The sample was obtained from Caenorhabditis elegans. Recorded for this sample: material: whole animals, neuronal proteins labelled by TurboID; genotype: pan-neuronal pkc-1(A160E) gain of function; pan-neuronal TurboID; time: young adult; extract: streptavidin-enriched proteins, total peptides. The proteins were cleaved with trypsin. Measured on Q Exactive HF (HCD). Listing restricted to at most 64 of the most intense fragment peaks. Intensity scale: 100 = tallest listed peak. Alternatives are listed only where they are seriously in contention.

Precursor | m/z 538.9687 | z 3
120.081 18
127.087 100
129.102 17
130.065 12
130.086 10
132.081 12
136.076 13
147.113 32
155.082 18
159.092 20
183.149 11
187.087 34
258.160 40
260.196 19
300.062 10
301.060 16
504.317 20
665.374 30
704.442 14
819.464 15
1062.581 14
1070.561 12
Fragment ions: y1 = 147.113, y2 = 260.196, y4 = 504.317, y7 = 819.464, y9 = 1062.581, y12(2+) = 665.374, y1-H2O = 129.102, y1-NH3 = 130.086, a2 = 258.160, internal GP-CO = 127.087, internal GP = 155.082, immonium F = 120.081, immonium W = 159.092
Best match: VWGPIDKDSLPFLK (confidence 0.99)
Modified residues: none
Monoisotopic mass: 1613.8817 Da
Error: +1.6 ppm
Precursor neutral mass: 1613.884 Da